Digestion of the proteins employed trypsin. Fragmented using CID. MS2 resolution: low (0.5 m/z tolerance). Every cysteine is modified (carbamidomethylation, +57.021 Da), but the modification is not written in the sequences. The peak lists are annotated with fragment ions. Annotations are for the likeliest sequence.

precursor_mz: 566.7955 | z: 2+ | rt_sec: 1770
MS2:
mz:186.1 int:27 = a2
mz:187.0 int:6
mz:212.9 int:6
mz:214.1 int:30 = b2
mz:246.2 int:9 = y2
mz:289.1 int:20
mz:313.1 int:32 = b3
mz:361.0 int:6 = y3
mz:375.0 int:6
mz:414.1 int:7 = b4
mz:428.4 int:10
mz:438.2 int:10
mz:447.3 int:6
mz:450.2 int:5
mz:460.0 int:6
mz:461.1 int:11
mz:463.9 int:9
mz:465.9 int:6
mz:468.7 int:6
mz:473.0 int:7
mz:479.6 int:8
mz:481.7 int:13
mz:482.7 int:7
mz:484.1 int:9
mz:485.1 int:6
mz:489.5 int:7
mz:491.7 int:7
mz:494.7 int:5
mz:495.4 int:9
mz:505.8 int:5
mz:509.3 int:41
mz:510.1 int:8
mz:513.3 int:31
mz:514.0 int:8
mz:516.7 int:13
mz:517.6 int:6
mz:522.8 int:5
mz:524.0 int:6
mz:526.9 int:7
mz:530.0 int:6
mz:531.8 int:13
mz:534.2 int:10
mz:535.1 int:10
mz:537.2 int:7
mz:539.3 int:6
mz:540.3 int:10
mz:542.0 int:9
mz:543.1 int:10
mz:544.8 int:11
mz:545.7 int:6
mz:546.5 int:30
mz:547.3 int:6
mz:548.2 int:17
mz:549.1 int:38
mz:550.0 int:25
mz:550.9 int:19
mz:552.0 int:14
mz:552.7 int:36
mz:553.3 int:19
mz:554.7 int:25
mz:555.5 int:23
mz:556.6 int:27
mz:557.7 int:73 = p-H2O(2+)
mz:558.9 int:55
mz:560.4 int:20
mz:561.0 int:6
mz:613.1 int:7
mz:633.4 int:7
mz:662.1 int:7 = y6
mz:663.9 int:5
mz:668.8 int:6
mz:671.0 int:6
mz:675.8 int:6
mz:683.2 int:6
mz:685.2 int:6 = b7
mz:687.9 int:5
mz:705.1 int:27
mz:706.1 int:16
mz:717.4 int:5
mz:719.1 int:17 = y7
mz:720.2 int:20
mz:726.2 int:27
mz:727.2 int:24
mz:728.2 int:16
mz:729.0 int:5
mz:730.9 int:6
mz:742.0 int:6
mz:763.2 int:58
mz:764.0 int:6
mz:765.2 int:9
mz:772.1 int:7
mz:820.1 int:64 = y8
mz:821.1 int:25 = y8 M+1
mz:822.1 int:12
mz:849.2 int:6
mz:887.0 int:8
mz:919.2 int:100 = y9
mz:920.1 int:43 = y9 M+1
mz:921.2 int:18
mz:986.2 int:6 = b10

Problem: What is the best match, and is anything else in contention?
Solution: NVVTGDVSDVK (almost certain, 99%)

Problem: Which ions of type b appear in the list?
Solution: b2, b3, b4, b7 and b10.

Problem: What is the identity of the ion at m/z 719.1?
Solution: m/z 719.1 is assigned as y7, that is, the last 7 residues (GDVSDVK), charge 1+.

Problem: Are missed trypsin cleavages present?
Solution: None.

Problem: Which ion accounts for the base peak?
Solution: The peak at m/z 919.2 comes from y9, that is, the last 9 residues (VTGDVSDVK), charge 1+.